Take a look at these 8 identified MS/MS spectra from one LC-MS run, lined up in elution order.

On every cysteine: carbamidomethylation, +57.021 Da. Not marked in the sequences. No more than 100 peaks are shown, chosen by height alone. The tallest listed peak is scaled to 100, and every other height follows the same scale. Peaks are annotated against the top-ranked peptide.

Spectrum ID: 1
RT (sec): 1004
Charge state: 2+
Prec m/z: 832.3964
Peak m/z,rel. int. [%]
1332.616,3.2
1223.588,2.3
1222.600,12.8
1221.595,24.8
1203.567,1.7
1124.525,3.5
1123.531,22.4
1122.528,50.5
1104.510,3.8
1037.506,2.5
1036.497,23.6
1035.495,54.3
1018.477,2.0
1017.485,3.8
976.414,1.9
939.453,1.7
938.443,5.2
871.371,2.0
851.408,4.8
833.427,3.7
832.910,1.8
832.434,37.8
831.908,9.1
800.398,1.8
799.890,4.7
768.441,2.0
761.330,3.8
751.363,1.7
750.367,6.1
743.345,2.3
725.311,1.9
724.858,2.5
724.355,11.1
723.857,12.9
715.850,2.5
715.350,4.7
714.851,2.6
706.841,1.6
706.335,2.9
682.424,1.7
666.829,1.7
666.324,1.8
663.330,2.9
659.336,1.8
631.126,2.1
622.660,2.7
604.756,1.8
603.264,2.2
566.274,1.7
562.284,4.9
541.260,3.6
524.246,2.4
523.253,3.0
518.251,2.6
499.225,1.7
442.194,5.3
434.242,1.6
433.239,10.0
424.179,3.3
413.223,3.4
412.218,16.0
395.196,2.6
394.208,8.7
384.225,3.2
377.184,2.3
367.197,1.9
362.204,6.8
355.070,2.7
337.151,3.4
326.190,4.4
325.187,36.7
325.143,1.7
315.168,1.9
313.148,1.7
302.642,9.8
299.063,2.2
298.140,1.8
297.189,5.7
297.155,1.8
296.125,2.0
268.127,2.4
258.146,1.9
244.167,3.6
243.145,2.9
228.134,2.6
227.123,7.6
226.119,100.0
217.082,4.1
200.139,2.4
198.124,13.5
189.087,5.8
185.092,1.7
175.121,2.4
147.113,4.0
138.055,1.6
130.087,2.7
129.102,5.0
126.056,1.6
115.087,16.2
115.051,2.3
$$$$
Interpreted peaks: y1 +K (147.113) | y3 +SQ (362.204) | y4 +A (433.239) | y5 +E (562.284) | y6 +T (663.330) | y7 +S (750.367) | y8 +T (851.408) | y9 +S (938.443) | y10 +P (1035.495) | y10^2 (518.251) | y11 +S (1122.528) | y12 +V (1221.595) | y14^2 +PQ (723.857) | b2 +SE (217.082) | b4 +PQ (442.194) | b5 +V (541.260) | y1-H2O (129.102) | y1-NH3 (130.087) | y2-NH3 (258.146) | y10-H2O (1017.485) | y11-H2O (1104.510) | y13-H2O^2 (666.324) | y14-H2O^2 (714.851) | y14-NH3^2 (715.350) | b3-H2O (296.125) | b4-H2O (424.179) | b5-H2O (523.253) | a2 (189.087) | internal SP (185.092) | internal PQ-CO (198.124) | internal QV-CO (200.139) | internal PQ (226.119) | internal QV (228.134) | internal QVS-H2O (297.155) | internal QVS (315.168) | internal PQV (325.187) | internal PQVS (412.218) | internal PSTSTE (603.264) | internal PQ M+1 (227.123) | internal PQV M+1 (326.190) | internal PQVS M+1 (413.223) | y4 M+1 (434.242) | y13-H2O^2 M+1 (666.829) | y14-NH3^2 M+1 (715.850) | y14^2 M+1 (724.355) | y14^2 M+2 (724.858) | y7 M+1 (751.363) | y9 M+1 (939.453) | y10 M+1 (1036.497) | y10 M+2 (1037.506) | y11 M+1 (1123.531) | y11 M+2 (1124.525) | y12 M+1 (1222.600)
Likeliest peptide: SEPQVSPSTSTEASQK at M+1 (99%)
Modifications: none | Neutral mass: 1662.778 Da (M+1 peak)

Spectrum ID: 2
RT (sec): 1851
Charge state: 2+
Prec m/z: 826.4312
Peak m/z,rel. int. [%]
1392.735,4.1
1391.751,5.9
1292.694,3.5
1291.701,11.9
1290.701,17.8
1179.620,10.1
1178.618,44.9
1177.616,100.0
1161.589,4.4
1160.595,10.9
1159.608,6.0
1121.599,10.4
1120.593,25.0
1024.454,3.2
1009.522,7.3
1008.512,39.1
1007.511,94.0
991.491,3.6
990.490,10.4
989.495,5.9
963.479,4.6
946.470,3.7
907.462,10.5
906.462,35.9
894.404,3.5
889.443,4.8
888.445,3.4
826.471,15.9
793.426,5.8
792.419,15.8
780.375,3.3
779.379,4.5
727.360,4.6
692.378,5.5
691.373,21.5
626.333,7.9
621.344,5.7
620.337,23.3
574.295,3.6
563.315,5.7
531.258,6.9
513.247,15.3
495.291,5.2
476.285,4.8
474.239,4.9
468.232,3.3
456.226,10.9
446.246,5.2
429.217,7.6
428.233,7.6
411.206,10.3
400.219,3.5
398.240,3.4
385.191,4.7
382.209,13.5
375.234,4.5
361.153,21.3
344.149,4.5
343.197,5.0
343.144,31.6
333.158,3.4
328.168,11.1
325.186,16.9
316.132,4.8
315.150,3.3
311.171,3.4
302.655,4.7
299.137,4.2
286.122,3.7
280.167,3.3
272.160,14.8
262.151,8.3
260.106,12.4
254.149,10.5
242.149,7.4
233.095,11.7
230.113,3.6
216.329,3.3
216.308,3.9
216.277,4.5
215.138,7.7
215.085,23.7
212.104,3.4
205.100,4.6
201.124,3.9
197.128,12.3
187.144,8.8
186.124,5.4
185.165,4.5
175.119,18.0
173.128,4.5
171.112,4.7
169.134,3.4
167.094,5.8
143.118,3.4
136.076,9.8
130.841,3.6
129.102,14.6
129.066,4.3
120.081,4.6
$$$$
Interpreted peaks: y1 +R (175.119) | y2 +S (262.151) | y3 +L (375.234) | y4 +T (476.285) | y5 +S (563.315) | y6 +G (620.337) | y7 +A (691.373) | y8 +T (792.419) | y9 +N (906.462) | y10 +T (1007.511) | y11 +I (1120.593) | y12 +G (1177.616) | y13 +L (1290.701) | y14 +T (1391.751) | b2 +GA (129.066) | b3 +M (260.106) | b4 +T (361.153) | b5 +L (474.239) | b6 +G (531.258) | y9-H2O (888.445) | y9-NH3 (889.443) | y10-H2O (989.495) | y10-NH3 (990.490) | y12-H2O (1159.608) | y12-NH3 (1160.595) | b4-H2O (343.144) | b5-H2O (456.226) | b6-H2O (513.247) | b7-H2O (626.333) | a4 (333.158) | a5 (446.246) | internal LG-CO (143.118) | internal LG (171.112) | internal LS-CO (173.128) | internal TL-CO (187.144) | internal TL-H2O (197.128) | internal LS (201.124) | internal MT-CO (205.100) | internal TAG-H2O (212.104) | internal MT-H2O (215.085) | internal TL (215.138) | internal TAG (230.113) | internal MT (233.095) | internal TLG-H2O (254.149) | internal TLG (272.160) | b4-H2O M+1 (344.149) | y6 M+1 (621.344) | y7 M+1 (692.378) | y8 M+1 (793.426) | y9 M+1 (907.462) | y10-NH3 M+1 (991.491) | y10 M+1 (1008.512) | y10 M+2 (1009.522) | y11 M+1 (1121.599) | y12-NH3 M+1 (1161.589) | y12 M+1 (1178.618) | y12 M+2 (1179.620) | y13 M+1 (1291.701) | y13 M+2 (1292.694)
Likeliest peptide: GAMTLGITNTAGSTLSR at M+1 (99%)
Modifications: none | Neutral mass: 1650.848 Da (M+1 peak)

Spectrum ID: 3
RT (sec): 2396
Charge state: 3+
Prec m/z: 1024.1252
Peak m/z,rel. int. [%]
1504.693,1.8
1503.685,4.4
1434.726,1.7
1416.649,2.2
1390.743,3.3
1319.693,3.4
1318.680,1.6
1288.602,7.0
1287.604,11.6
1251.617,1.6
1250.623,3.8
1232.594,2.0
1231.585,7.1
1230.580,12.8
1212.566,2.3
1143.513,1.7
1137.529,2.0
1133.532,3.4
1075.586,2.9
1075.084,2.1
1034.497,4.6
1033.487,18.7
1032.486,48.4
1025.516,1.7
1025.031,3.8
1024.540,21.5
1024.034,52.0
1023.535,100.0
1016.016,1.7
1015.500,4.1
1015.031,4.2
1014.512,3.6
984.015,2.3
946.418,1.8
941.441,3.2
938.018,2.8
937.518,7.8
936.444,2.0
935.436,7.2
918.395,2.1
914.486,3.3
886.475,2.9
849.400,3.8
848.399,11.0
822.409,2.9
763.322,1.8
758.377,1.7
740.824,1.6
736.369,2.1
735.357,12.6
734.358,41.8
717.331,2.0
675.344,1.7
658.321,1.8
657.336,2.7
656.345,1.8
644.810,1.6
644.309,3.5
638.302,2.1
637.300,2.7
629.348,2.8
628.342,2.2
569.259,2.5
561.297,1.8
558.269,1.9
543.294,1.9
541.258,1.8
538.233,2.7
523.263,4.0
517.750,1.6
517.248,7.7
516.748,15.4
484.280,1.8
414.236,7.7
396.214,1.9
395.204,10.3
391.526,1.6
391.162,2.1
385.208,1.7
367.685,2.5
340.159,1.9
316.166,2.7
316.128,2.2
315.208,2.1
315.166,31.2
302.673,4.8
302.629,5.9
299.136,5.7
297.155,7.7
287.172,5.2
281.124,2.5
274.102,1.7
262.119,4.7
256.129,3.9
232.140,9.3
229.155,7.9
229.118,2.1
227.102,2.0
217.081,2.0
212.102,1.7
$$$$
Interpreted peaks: y2 +GR (232.140) | y3 +Y (395.204) | y4 +Q (523.263) | y5 +N (637.300) | y6 +P (734.358) | y6^2 (367.685) | y7 +N (848.399) | y8 +S (935.436) | y9 +P (1032.486) | y9^2 (516.748) | y10 +T (1133.532) | y11 +P (1230.580) | y12 +G (1287.604) | y12^2 (644.309) | y13 +E (1416.649) | y14 +S (1503.685) | b3 +NSL (315.166) | b4 +V (414.236) | b5 +F (561.297) | b6 +N (675.344) | b7 +F (822.409) | y6-NH3 (717.331) | y8-NH3 (918.395) | y10-H2O^2 (558.269) | y11-H2O (1212.566) | b3-H2O (297.155) | b5-H2O (543.294) | b6-H2O (657.336) | b6-NH3 (658.321) | a3 (287.172) | internal NP (212.102) | internal ES (217.081) | internal GPT (256.129) | internal FN (262.119) | internal SEG (274.102) | internal PSN-H2O (281.124) | internal PSN (299.136) | internal WE (316.128) | internal PNQ (340.159) | internal NFE (391.162) | internal FNFE (538.233) | b3 M+1 (316.166) | y9^2 M+1 (517.248) | y9^2 M+2 (517.750) | y5 M+1 (638.302) | y12^2 M+1 (644.810) | y6 M+1 (735.357) | y7 M+1 (849.400) | y8 M+1 (936.444) | y9 M+1 (1033.487) | y9 M+2 (1034.497) | y11 M+1 (1231.585) | y11 M+2 (1232.594) | y12 M+1 (1288.602) | y14 M+1 (1504.693)
Likeliest peptide: NSLVFNFEGDQWESEGPTPSNPNQYGR at M+1 (98%)
Modifications: none | Neutral mass: 3069.354 Da (M+1 peak)

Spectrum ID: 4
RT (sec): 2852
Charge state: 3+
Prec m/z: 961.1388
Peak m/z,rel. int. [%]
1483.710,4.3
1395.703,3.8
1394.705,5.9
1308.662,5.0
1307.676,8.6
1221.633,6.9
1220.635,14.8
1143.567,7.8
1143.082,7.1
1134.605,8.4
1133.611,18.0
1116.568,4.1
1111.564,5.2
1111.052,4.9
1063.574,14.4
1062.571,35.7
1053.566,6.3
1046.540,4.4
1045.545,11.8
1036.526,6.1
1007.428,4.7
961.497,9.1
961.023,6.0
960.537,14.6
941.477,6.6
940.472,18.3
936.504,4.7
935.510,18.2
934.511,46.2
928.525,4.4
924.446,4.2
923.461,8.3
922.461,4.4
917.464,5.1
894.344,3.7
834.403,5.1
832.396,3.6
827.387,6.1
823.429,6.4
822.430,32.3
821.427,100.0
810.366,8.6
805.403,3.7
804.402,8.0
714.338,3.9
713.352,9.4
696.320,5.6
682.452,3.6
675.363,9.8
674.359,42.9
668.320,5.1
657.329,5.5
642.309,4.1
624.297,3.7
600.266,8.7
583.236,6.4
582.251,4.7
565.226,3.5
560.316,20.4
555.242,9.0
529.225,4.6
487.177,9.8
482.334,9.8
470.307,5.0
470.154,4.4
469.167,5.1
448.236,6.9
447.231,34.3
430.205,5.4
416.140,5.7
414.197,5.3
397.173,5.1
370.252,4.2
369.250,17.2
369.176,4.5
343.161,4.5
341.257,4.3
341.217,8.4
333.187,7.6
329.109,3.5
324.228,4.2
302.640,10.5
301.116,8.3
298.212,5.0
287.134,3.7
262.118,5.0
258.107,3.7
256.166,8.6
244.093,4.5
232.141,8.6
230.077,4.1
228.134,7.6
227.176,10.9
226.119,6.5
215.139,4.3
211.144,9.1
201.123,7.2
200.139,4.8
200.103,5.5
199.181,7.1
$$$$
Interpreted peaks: y2 +GR (232.141) | y3 +T (333.187) | y4 +N (447.231) | y5 +I (560.316) | y6 +N (674.359) | y7 +F (821.427) | y8 +I (934.511) | y9 +Q (1062.571) | y10 +A (1133.611) | y11 +S (1220.635) | y12 +S (1307.676) | y13 +S (1394.705) | b3 +ADA (258.107) | b5 +ND (487.177) | b6 +L (600.266) | b7 +L (713.352) | b8 +N (827.387) | b9 +L (940.472) | b10 +L (1053.566) | y4-NH3 (430.205) | y6-NH3 (657.329) | y7-NH3 (804.402) | y9-NH3 (1045.545) | y10-NH3 (1116.568) | b5-H2O (469.167) | b5-NH3 (470.154) | b6-H2O (582.251) | b6-NH3 (583.236) | b7-NH3 (696.320) | b8-NH3 (810.366) | b9-H2O (922.461) | b9-NH3 (923.461) | b10-NH3 (1036.526) | internal LL-CO (199.181) | internal AQ (200.103) | internal LN-CO (200.139) | internal LL (227.176) | internal LN (228.134) | internal ND (230.077) | internal FN (262.118) | internal SAQ (287.134) | internal DAN (301.116) | internal LLN (341.217) | internal NDL (343.161) | internal ANDL (414.197) | internal DAND (416.140) | y4 M+1 (448.236) | y6 M+1 (675.363) | y7-NH3 M+1 (805.403) | y7 M+1 (822.430) | y7 M+2 (823.429) | y8 M+1 (935.510) | b9 M+1 (941.477) | y9-NH3 M+1 (1046.540) | y9 M+1 (1063.574) | y10 M+1 (1134.605) | y11 M+1 (1221.633) | y13 M+1 (1395.703)
Likeliest peptide: ADANDLLNLLGDSSSSSSAQIFNINTGR at M+1 (99%)
Modifications: none | Neutral mass: 2880.395 Da (M+1 peak)

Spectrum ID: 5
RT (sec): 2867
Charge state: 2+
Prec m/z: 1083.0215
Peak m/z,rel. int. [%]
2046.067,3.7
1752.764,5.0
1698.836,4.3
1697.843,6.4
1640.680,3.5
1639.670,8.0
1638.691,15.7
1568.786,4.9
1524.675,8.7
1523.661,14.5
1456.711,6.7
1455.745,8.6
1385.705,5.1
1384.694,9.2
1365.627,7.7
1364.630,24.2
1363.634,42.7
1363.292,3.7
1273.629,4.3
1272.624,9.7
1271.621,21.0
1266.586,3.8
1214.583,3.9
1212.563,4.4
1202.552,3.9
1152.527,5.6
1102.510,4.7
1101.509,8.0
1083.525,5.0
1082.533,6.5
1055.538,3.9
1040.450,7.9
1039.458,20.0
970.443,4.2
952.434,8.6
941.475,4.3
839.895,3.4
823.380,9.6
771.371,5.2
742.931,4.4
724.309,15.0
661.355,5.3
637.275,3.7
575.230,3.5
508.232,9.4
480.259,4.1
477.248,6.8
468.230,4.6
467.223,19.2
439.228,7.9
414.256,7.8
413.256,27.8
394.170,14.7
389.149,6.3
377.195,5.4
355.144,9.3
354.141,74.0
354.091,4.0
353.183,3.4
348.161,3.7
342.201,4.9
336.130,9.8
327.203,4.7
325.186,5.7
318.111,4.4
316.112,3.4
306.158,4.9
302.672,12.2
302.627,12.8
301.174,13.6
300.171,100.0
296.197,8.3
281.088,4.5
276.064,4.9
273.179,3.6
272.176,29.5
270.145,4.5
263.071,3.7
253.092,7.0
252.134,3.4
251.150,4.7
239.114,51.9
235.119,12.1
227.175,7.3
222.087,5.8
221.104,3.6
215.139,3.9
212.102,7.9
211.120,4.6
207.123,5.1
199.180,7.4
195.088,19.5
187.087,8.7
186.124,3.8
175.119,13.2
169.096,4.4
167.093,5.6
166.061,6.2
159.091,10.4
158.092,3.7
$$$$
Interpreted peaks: y1 +R (175.119) | y2 +M (306.158) | y3 +A (377.195) | y4 +M (508.232) | y5 +E (637.275) | y6 +S (724.309) | y7 +V (823.380) | y8 +E (952.434) | y9 +S (1039.458) | y10 +L (1152.527) | y11 +N (1266.586) | y12 +P (1363.634) | y13 +C (1523.661) | y14 +D (1638.691) | b2 +LW (300.171) | b3 +L (413.256) | y1-NH3 (158.092) | a2 (272.176) | internal PNL (325.186) | internal LID (342.201) | internal IDC (389.149) | W immonium (159.091) | a2 M+1 (273.179) | b2 M+1 (301.174) | b3 M+1 (414.256) | y12 M+1 (1364.630) | y12 M+2 (1365.627) | y13 M+1 (1524.675)
Likeliest peptide: LWLIDCPNLSEVSEMAMR at M+1 (99%)
Modifications: only the fixed ones | Neutral mass: 2164.028 Da (M+1 peak)

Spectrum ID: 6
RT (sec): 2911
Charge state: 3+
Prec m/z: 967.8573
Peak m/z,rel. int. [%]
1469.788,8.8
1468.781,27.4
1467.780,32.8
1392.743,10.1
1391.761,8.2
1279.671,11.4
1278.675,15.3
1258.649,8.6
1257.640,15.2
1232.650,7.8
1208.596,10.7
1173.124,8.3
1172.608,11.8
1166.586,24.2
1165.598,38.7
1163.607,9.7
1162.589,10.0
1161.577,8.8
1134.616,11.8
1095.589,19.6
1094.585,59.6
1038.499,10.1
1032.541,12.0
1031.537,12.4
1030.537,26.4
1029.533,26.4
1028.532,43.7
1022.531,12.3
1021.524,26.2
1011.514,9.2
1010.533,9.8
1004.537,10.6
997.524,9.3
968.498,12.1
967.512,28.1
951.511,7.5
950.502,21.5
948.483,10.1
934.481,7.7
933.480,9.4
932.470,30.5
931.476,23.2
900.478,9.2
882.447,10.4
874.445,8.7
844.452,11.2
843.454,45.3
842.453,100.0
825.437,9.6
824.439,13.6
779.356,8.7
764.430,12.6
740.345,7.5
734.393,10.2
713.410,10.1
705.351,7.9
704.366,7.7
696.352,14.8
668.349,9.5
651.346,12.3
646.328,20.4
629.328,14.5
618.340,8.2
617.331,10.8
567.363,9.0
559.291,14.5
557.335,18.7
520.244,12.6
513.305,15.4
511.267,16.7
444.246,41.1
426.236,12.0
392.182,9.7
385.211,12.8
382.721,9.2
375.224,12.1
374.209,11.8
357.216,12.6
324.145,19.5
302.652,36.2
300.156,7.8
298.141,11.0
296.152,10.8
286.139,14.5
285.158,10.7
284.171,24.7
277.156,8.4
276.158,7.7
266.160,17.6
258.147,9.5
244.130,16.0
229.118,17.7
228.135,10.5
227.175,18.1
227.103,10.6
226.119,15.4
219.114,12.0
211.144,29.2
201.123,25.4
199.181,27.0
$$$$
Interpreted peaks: y2 +HK (284.171) | y4 +FQ (559.291) | y5 +S (646.328) | y7 +PV (842.453) | y8 +W (1028.532) | y9 +H (1165.598) | y10 +I (1278.675) | y11 +L (1391.761) | y22^3 (900.478) | b2 +SI (201.123) | b4 +KD (444.246) | b5 +L (557.335) | b7 +GV (713.410) | b7^2 (357.216) | b9 +QY (1004.537) | b11 +LD (1232.650) | y2-H2O (266.160) | y8-H2O (1010.533) | y8-NH3 (1011.514) | y16-NH3^2 (1021.524) | y18-H2O^2 (1134.616) | y19-NH3^2 (1163.607) | b4-H2O (426.236) | b8-NH3 (824.439) | internal GVQ (285.158) | internal DLG (286.139) | internal DLGV (385.211) | internal YLD (392.182) | internal QYLD (520.244) | b8-NH3 M+1 (825.437) | y7 M+1 (843.454) | y7 M+2 (844.452) | y8 M+1 (1029.533) | y8 M+2 (1030.537) | y8 M+3 (1031.537) | y10 M+1 (1279.671)
Likeliest peptide: SIKDLGVQYLDLYLIHWPVSFQHK at M+2 (99%)
Modifications: none | Neutral mass: 2900.550 Da (M+2 peak)

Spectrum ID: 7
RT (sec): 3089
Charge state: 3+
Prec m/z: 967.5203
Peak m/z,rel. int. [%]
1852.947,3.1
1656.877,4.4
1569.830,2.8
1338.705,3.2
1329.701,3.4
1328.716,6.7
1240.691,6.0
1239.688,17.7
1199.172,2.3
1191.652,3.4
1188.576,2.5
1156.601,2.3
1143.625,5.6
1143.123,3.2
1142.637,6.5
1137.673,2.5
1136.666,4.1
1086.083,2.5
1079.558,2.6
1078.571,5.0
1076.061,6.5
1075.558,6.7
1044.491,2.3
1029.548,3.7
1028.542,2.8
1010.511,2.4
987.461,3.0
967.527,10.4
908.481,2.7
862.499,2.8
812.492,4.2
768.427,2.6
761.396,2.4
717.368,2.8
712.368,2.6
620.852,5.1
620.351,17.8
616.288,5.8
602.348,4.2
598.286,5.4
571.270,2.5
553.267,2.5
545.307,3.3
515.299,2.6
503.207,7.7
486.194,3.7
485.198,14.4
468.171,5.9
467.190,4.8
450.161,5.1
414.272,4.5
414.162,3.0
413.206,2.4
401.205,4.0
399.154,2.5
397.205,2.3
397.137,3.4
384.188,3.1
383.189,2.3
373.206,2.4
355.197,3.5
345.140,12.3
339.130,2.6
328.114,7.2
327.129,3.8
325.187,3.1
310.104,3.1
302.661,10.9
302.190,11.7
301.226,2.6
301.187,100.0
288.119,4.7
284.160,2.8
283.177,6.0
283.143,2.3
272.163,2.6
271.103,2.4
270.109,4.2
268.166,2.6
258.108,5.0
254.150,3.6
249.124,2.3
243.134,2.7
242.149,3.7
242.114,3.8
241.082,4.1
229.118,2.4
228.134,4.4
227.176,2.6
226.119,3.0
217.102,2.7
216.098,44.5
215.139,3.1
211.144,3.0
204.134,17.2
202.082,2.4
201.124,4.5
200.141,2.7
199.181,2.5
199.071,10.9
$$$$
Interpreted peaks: y2 +GK (204.134) | y3 +P (301.187) | y4 +I (414.272) | y6 +ST (602.348) | y8 +LF (862.499) | y10 +TD (1078.571) | y11 +L (1191.652) | y12 +H (1328.716) | y14 +LQ (1569.830) | y15 +S (1656.877) | y20^2 (1086.083) | y21^2 +L (1142.637) | y22^2 +I (1199.172) | b2 +SQ (216.098) | b3 +E (345.140) | b5 +SA (503.207) | b6 +I (616.288) | y3-H2O (283.177) | y3-NH3 (284.160) | b2-NH3 (199.071) | b3-H2O (327.129) | b3-NH3 (328.114) | b4-H2O (414.162) | b5-H2O (485.198) | b6-H2O (598.286) | b19-H2O^2 (1010.511) | internal IL-CO (199.181) | internal SL (201.124) | internal NS (202.082) | internal IP (211.144) | internal LT (215.139) | internal IL (227.176) | internal LN (228.134) | internal DL (229.118) | internal LQ (242.149) | internal QE (258.108) | internal IPG (268.166) | internal ESA-H2O (270.109) | internal ESA (288.119) | b2 M+1 (217.102) | y3 M+1 (302.190)
Likeliest peptide: SQESAILNSSLLSLQHLTDLFSTIPGK at M+1 (99%)
Modifications: none | Neutral mass: 2899.539 Da (M+1 peak)

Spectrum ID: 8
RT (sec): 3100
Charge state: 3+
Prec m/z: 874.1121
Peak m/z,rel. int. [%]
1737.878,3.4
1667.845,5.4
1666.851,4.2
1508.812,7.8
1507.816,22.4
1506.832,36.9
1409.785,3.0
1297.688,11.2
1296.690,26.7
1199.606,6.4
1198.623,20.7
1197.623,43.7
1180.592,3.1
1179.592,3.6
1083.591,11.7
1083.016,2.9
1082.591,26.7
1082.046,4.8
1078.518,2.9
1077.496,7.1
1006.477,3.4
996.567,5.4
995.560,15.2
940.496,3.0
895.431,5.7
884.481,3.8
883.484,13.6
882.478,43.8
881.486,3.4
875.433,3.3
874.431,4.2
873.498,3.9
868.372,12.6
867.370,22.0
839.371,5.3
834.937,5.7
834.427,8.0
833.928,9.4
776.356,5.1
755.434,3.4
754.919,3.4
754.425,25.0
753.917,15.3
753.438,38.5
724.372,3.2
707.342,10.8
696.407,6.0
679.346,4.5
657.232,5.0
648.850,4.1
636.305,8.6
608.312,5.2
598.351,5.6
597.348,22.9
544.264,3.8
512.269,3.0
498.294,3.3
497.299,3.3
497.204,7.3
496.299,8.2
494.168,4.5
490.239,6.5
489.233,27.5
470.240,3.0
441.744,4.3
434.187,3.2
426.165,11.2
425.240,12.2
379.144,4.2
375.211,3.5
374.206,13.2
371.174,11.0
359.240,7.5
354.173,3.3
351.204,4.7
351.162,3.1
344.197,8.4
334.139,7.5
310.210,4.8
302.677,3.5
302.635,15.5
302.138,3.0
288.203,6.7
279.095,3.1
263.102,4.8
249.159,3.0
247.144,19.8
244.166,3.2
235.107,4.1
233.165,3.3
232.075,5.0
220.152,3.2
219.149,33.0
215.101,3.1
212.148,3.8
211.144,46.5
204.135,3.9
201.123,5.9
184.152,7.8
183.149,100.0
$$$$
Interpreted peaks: y2 +LR (288.203) | y3 +A (359.240) | y4 +H (496.299) | y5 +T (597.348) | y6 +V (696.407) | y7 +G (753.438) | y8 +E (882.478) | y8^2 (441.744) | y9 +L (995.560) | y9^2 (498.294) | y10 +S (1082.591) | y11 +D (1197.623) | y12 +V (1296.690) | y12^2 (648.850) | y13 +I (1409.785) | y14 +P (1506.832) | y14^2 (753.917) | y15 +C (1666.851) | y15^2 (833.928) | y19^2 (1082.046) | b2 +VF (247.144) | b3 +P (344.197) | b15 (1737.878) | y11-H2O (1179.592) | a2 (219.149) | internal PI-CO (183.149) | internal SL (201.123) | internal PI (211.144) | internal VD (215.101) | internal AC (232.075) | internal DF-CO (235.107) | internal DF (263.102) | internal YD (279.095) | internal PIV (310.210) | internal DFA (334.139) | internal CPI (371.174) | internal PIY (374.206) | internal FAC (379.144) | internal PIVD (425.240) | internal YDF (426.165) | internal CPIV (470.240) | internal PIYD (489.233) | internal DFAC (494.168) | internal YDFA (497.204) | internal PIVDS (512.269) | internal PIYDF (636.305) | internal PIYDFA (707.342) | internal PI-CO M+1 (184.152) | internal PI M+1 (212.148) | a2 M+1 (220.152) | internal PIY M+1 (375.211) | internal PIYD M+1 (490.239) | y4 M+1 (497.299) | y5 M+1 (598.351) | y14^2 M+1 (754.425) | y15^2 M+1 (834.427) | y8 M+1 (883.484) | y8 M+2 (884.481) | y9 M+1 (996.567) | y10 M+1 (1083.591) | y11-H2O M+1 (1180.592) | y11 M+1 (1198.623) | y12 M+1 (1297.688) | y15 M+1 (1667.845)
Likeliest peptide: VFPIYDFACPIVDSLEGVTHALR at M+1 (99%)
Modifications: only the fixed ones | Neutral mass: 2619.314 Da (M+1 peak)

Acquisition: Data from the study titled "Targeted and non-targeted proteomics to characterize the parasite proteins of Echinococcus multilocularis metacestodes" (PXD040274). Derived from Echinococcus multilocularis. The sample: material: metacestode vesicle tissue; method: nanoLC C18, Q Exactive, data-dependent label-free. The proteins underwent trypsin digestion. The peptide ions were fragmented by HCD.